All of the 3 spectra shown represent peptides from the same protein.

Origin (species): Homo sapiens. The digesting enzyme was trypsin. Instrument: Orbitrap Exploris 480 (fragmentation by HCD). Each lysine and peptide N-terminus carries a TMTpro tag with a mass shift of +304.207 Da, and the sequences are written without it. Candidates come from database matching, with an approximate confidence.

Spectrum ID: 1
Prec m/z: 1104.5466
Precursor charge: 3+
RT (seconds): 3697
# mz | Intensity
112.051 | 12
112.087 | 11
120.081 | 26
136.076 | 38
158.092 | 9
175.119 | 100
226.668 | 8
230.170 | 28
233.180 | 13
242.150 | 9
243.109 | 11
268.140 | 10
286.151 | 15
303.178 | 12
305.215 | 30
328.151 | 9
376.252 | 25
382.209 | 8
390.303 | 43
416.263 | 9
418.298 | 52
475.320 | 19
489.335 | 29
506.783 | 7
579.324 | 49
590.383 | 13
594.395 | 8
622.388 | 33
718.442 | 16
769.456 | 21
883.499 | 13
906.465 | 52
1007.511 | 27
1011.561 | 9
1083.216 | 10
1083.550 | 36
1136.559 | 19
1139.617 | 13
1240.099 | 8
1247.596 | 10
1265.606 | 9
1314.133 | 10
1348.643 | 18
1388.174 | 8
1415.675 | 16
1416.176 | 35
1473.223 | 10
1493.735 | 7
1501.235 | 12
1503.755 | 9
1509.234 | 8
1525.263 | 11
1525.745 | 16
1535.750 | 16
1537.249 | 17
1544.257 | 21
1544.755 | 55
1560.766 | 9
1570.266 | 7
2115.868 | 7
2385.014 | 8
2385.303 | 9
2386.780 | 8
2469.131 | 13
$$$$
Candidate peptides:
* IGFFNQQYAEQLRM[Oxidation]EETPTEYLQR | confident
Ions assigned:
* 175.12 = y1
* 906.47 = y7
* 418.30 = b1
* 579.32 = y4
* 390.30 = a1
* 136.08 = imm(Y)
* 1083.55 = precursor-CH4SO^3 M+1
* 622.39 = b3
* 305.22 = whole tag
* 1007.51 = y8
* 120.08 = imm(F)
* 769.46 = b4
* 475.32 = b2
* 1136.56 = y9
* 1348.64 = y11-CH4SO
* 286.15 = y2-NH3
* 883.50 = b5
* 1139.62 = b7
* 303.18 = y2
* 243.11 = int NQ
* 112.09 = imm(R-NH3)
* 1247.60 = y10-H2O
* 1083.22 = precursor-CH4SO^3
* 1011.56 = b6
* 328.15 = int ETP
* 416.26 = y3
* 1265.61 = y10
* 242.15 = int QL
* 158.09 = y1-NH3
* 594.40 = a3

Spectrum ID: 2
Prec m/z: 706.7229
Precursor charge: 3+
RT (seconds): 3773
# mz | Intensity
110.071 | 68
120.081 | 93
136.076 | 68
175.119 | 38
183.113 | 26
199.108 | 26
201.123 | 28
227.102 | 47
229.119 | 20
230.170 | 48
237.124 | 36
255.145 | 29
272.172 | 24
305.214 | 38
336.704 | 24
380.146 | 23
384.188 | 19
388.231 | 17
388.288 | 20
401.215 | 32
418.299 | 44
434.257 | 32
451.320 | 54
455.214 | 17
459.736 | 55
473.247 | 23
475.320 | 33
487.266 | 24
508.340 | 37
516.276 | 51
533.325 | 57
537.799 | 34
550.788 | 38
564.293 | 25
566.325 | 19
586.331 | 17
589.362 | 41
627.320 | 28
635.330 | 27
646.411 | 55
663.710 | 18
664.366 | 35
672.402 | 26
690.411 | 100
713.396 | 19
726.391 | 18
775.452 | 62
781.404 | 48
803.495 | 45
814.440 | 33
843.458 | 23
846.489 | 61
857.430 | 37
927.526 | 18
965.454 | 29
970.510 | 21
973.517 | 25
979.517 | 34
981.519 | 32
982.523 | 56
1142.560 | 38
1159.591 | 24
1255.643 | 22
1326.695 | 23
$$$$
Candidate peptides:
* EVLEALGEVMVSRPRE | confident
Ions assigned:
* 775.45 = b4
* 846.49 = b5
* 533.33 = b2
* 646.41 = b3
* 305.21 = whole tag
* 1142.56 = y10-NH3
* 857.43 = y7-NH3
* 401.22 = y3
* 434.26 = b1
* 627.32 = y5-NH3
* 973.52 = y8
* 1159.59 = y10
* 487.27 = y8^2
* 1326.70 = y12-NH3
* 1255.64 = y11-NH3
* 384.19 = y3-NH3
* 726.39 = y6-NH3

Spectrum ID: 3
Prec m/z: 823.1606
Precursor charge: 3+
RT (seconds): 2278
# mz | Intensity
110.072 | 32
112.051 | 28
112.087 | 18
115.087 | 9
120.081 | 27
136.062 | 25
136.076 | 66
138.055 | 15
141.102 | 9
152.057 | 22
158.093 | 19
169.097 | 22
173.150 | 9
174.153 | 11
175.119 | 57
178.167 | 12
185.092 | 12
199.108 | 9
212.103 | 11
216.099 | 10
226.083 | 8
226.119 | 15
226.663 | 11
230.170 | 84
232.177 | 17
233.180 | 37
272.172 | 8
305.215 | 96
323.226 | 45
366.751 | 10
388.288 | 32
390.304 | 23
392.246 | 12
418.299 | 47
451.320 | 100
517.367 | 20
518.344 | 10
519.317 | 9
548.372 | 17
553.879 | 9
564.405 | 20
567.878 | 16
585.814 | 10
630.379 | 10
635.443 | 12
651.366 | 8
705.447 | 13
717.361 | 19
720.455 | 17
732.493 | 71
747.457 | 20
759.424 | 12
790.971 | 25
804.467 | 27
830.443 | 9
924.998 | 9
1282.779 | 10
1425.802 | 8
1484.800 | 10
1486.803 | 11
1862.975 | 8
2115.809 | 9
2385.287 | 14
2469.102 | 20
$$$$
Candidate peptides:
* INKAVSEEQQPALK | confident
Ions assigned:
* 451.32 = y1
* 305.22 = whole tag
* 732.49 = y4
* 418.30 = b1
* 804.47 = b9^2
* 390.30 = a1
* 564.41 = y2
* 567.88 = b5^2
* 635.44 = y3
* 1486.80 = y11-NH3
* 518.34 = b4^2
* 366.75 = y4^2

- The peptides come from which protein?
  ATP-binding cassette sub-family F member 1 (ABCF1, Q8NE71).

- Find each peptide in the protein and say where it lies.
  INKAVSEEQQPALK (161-174), IGFFNQQYAEQLRMEETPTEYLQR (690-713), EVLEALGEVMVSRPRE (830-845).

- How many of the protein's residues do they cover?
  The protein has 845 residues and they cover 54 of them (6%).